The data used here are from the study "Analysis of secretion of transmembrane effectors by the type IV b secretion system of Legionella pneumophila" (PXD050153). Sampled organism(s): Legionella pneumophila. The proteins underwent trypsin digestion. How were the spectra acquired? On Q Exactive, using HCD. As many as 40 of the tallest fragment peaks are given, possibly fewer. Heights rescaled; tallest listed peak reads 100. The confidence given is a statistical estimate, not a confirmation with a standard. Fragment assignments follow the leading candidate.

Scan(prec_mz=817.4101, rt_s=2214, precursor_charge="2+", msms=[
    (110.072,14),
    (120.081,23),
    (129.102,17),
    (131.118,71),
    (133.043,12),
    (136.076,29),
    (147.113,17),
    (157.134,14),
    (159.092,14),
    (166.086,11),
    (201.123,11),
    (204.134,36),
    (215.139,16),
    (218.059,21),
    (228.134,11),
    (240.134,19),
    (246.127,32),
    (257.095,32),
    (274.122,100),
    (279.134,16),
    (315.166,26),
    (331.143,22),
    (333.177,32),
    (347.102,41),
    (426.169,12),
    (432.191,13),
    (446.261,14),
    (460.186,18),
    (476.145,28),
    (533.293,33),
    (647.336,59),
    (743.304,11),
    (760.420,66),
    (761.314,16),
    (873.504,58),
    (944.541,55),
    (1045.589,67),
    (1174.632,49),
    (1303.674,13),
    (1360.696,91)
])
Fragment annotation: y1 (147.113); y2 (204.134); y3 (333.177); y4 (446.261); y5 (533.293); y6 (647.336); y7 (760.420); y8 (873.504); y9 (944.541); y10 (1045.589); y11 (1174.632); y12 (1303.674); y13 (1360.696); b2 (274.122); b3 (331.143); b4 (460.186); b7 (761.314); y1-H2O (129.102); y3-H2O (315.166); b7-H2O (743.304); a2 (246.127); a4 (432.191); SI internal (201.123); C[Carbamidomethyl]G internal (218.059); LN internal (228.134); C[Carbamidomethyl]GE internal (347.102); C[Carbamidomethyl]GEE internal (476.145); C(cam) immonium (133.043)
What it could be:
1. IC[Carbamidomethyl]GEETALLNSIEGK	99%
Modifications: carbamidomethylation on C2 | Mass error: +1.7 ppm | Cleavages seen: 13 of 14 | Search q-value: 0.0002 | Neutral mass: 1632.806 Da | Order not shown by the fragments: I1-C2